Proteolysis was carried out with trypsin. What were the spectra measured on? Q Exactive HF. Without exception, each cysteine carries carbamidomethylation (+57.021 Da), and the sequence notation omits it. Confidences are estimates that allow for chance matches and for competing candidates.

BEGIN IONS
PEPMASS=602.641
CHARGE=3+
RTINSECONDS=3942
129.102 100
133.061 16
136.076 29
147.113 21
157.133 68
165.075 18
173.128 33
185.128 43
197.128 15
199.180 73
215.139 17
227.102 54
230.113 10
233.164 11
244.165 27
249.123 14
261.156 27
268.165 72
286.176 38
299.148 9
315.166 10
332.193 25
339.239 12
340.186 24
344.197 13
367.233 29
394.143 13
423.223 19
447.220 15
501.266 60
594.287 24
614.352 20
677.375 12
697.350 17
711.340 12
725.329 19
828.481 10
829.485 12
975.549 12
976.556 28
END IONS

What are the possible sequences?
ALTVPELTQQMFDAKN
Confidence in the match: almost certain

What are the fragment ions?
y1 133.06, a2 157.13, b2 185.13, y2 261.16, b3-H2O 268.17, b3 286.18, y3-NH3 315.17, y3 332.19, internal PEL 340.19, b4-H2O 367.23, internal MFD 394.14, y4 447.22, y5 594.29, internal PELTQQ 697.35, y12++ 711.34, y6 725.33

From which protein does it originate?
Tubulin beta-4A chain (TUBB4A, Q3ZBU7), residues 283 to 298; the same sequence is also encoded elsewhere (other genes: 4).

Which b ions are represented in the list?
b2 and b3.

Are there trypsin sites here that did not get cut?
Missed cleavage count: 1; located after K15.